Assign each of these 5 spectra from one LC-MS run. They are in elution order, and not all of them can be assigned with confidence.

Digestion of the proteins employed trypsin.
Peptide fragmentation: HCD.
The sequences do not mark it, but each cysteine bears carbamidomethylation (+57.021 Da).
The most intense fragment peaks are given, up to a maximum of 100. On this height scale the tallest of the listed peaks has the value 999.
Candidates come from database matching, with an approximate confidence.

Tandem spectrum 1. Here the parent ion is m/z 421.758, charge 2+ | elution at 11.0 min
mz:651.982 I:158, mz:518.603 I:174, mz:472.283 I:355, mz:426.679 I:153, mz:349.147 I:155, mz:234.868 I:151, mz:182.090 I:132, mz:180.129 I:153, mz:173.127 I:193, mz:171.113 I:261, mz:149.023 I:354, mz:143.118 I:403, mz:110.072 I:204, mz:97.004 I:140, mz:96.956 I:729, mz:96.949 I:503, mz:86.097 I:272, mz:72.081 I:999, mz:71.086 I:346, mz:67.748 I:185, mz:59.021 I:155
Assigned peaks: none
Likeliest peptide: unidentified

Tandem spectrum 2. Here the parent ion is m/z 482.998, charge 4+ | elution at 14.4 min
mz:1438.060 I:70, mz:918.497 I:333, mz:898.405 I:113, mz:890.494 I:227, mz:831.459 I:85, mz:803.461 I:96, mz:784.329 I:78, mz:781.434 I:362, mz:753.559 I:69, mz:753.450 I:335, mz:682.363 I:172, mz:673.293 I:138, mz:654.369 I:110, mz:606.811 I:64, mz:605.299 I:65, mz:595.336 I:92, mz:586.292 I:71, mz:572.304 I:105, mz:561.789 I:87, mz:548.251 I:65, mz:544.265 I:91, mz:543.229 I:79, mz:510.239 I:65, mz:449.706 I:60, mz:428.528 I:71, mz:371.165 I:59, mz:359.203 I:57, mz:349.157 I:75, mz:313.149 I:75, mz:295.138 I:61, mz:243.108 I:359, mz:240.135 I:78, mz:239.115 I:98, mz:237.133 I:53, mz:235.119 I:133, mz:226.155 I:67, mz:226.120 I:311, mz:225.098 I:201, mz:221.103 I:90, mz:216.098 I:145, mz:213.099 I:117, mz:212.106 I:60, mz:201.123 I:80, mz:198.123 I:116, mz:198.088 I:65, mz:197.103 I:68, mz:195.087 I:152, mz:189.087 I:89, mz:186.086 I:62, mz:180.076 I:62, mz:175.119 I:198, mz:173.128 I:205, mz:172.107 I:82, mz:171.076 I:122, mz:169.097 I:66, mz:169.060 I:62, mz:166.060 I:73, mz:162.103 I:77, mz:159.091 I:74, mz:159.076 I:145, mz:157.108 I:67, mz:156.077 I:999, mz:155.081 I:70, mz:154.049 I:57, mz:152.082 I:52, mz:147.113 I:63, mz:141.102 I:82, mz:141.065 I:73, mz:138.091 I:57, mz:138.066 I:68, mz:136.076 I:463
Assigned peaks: 156.077 -> y1 +H, 243.108 -> y2 +S, 371.165 -> y3 +Q, 186.086 -> y3^2, 673.293 -> y6 +SQS, 898.405 -> y8 +PQ, 449.706 -> y8^2, 201.123 -> b2 +LS, 682.363 -> b7, 138.066 -> y1-H2O, 225.098 -> y2-H2O, 784.329 -> y7-NH3, 240.135 -> b3-H2O, 173.128 -> a2, 654.369 -> a7, 295.138 -> int PQS-H2O, 313.149 -> int PQS
Likeliest peptide: LSGNRGPLVHPQSQSQSH
Est. probability: 90%
PTMs: none
Monoisotopic mass: 1927.9613 Da
Bond coverage: 7 of 17

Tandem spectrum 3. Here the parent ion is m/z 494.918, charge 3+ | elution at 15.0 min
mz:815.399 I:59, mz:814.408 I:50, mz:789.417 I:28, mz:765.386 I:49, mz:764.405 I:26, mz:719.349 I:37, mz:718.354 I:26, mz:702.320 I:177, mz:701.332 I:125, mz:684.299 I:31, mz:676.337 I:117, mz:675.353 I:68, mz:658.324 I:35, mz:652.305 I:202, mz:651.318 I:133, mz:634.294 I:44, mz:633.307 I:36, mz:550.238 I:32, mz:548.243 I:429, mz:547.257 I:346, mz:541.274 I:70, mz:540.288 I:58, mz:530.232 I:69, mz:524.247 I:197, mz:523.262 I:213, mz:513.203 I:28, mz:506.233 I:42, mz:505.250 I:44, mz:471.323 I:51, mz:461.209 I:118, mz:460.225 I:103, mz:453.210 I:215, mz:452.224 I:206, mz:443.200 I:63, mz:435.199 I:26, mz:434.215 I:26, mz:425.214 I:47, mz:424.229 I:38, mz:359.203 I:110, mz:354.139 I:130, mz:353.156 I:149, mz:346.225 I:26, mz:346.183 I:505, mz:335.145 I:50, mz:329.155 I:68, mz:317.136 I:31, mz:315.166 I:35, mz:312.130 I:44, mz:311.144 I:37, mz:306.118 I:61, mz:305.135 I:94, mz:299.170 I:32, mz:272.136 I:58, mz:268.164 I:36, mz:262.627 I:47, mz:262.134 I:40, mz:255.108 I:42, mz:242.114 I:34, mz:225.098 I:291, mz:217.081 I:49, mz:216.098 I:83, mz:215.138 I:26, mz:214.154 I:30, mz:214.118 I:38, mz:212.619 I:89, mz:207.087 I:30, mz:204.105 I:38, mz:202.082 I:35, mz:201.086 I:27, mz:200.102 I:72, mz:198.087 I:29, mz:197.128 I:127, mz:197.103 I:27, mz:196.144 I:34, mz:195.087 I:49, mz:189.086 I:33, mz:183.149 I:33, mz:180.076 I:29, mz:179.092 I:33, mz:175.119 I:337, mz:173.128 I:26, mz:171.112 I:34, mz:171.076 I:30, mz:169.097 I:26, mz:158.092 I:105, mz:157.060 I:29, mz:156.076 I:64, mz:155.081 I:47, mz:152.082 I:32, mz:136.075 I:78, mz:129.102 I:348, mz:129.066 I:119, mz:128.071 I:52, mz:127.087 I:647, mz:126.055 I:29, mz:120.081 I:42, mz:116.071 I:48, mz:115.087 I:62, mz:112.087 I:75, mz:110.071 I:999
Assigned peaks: none
Likeliest peptide: no confident match

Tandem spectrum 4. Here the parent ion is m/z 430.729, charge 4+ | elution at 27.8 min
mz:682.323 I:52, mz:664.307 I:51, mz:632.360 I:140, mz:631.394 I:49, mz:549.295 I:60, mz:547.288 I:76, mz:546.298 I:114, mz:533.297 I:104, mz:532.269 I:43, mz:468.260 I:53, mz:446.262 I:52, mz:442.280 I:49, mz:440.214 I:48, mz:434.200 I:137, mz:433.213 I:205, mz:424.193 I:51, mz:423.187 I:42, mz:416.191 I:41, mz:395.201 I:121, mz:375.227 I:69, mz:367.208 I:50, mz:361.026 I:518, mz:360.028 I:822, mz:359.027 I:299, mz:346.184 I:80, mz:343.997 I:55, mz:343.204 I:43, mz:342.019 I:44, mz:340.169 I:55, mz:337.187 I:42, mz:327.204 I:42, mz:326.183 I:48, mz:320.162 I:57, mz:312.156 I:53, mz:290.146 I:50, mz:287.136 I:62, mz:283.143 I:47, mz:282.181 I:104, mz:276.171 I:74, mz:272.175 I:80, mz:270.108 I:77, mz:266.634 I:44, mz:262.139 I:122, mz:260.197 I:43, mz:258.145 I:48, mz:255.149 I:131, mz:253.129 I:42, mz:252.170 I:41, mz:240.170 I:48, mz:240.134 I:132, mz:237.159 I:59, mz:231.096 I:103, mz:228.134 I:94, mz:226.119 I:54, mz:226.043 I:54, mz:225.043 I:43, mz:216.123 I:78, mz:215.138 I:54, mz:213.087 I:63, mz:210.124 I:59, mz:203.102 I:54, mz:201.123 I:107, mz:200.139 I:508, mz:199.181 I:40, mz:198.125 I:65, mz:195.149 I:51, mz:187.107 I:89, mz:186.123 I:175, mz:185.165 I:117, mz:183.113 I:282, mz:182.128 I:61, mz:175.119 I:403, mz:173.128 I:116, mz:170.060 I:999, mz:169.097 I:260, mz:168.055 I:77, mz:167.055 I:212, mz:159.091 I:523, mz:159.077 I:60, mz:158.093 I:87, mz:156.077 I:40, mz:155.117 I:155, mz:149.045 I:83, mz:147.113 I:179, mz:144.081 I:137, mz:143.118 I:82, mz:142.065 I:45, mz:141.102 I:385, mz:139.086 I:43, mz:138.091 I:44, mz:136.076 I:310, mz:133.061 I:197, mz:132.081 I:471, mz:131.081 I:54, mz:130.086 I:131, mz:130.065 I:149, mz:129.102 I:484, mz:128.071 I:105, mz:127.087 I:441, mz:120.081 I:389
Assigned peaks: none
Likeliest peptide: no reliable match

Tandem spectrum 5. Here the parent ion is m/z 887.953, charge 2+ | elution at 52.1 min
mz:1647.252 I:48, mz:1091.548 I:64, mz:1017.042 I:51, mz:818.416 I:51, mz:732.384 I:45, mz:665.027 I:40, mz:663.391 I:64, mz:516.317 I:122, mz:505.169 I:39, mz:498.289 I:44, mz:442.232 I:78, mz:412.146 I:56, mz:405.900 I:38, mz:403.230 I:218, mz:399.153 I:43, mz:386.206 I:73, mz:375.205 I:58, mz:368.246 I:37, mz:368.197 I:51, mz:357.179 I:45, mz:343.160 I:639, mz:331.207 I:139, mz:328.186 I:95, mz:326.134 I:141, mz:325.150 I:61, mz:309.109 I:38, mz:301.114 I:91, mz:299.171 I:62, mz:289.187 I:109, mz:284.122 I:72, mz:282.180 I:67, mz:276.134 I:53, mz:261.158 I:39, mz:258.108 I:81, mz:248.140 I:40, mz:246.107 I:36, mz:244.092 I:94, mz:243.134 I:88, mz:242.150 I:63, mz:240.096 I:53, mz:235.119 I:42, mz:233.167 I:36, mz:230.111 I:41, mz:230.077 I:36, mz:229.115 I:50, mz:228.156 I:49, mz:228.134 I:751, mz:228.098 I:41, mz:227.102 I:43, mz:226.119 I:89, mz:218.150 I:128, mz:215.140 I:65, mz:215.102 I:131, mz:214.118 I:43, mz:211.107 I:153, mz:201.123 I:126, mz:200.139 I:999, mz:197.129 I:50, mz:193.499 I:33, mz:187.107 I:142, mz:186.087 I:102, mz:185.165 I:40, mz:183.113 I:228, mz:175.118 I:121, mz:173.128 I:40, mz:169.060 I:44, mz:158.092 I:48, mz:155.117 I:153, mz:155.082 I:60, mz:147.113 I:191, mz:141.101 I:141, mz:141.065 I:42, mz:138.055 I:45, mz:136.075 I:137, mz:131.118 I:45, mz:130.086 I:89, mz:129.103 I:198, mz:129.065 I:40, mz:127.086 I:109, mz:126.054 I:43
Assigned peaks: none
Likeliest peptide: no peptide assigned